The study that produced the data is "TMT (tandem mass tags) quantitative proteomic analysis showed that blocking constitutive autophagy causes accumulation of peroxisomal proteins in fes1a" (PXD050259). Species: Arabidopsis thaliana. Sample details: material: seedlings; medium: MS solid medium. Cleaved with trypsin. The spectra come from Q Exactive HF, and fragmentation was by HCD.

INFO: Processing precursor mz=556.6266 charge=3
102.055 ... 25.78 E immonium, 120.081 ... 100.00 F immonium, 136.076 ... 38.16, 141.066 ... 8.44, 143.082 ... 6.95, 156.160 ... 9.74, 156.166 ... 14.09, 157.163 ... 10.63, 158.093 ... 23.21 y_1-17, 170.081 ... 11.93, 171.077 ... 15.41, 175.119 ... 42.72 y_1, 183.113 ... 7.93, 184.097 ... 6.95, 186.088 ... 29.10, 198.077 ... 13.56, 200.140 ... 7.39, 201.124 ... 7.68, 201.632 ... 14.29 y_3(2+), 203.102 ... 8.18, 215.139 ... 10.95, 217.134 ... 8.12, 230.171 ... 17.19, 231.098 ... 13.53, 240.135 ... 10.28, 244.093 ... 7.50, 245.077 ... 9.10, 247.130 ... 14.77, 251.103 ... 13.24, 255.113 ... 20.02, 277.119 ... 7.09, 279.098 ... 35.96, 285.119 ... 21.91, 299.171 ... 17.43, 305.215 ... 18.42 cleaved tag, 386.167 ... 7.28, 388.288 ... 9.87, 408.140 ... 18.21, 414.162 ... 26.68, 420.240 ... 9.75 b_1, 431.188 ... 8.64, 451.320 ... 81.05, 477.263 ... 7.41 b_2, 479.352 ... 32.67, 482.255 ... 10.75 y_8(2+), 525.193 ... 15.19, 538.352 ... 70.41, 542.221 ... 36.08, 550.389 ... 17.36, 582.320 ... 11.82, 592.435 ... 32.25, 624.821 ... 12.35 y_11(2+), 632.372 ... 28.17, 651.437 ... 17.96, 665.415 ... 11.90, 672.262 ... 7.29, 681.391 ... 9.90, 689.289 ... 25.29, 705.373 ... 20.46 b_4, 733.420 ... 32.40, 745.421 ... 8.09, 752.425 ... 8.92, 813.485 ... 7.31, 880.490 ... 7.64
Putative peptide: [TMTpro]-N[Deamidated]GLDVFEADARR
Est. probability: 35%
Neutral mass: 1666.858 Da